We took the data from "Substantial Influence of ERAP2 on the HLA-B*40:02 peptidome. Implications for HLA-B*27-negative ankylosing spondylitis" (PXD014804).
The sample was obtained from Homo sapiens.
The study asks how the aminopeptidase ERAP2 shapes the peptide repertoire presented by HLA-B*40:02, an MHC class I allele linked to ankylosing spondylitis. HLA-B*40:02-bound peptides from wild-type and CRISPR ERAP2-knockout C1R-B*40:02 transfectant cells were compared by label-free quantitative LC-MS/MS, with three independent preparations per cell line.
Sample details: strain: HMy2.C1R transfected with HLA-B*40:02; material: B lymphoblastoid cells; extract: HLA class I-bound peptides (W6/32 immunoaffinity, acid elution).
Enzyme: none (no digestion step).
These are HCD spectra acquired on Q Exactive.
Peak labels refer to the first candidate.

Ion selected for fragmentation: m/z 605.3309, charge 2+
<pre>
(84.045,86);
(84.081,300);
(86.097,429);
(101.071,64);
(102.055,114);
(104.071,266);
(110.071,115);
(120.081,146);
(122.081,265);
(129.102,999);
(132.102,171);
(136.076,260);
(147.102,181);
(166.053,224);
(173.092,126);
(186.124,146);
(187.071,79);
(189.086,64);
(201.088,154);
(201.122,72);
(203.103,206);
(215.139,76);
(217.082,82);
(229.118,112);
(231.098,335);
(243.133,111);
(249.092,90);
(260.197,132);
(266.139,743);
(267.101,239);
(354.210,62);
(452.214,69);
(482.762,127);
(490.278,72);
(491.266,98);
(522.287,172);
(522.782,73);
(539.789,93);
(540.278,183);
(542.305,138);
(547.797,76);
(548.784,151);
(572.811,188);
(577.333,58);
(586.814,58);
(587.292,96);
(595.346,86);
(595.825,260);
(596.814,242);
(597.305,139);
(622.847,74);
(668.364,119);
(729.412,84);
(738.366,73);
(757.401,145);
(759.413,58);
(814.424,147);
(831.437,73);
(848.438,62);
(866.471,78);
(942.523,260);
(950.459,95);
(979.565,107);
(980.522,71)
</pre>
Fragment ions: [(132.102, "y1+"), (260.197, "y2+"), (738.366, "y6+"), (866.471, "y7+"), (979.565, "y8+"), (490.278, "y8++"), (231.098, "b2+"), (950.459, "b8+"), (539.789, "b9++"), (203.103, "a2+"), (596.814, "parent-NH3++"), (84.045, "imm(E-H2O)"), (84.081, "imm(K-NH3)"), (86.097, "imm(L/I)"), (102.055, "imm(E)"), (136.076, "imm(Y)")]
Putative IDs:
  TELKNNSYKL (confidence 0.90)
Modifications: none
Elemental formula: C53H88N14O18
Theoretical neutral mass: 1208.6401 Da
Share of listed intensity explained: 27%
Cleavages seen: 5 of 9
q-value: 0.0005
Order taken from the database: T1-E2, N5-Y8
Apparently also in the isolation window: RELMGGIGKTM(+15.99)/2 at m/z 604.81, with y1+ 166.053, y2+ 267.101, y4+ 452.214, b7+ 757.401, b8+ 814.424, b9+ 942.523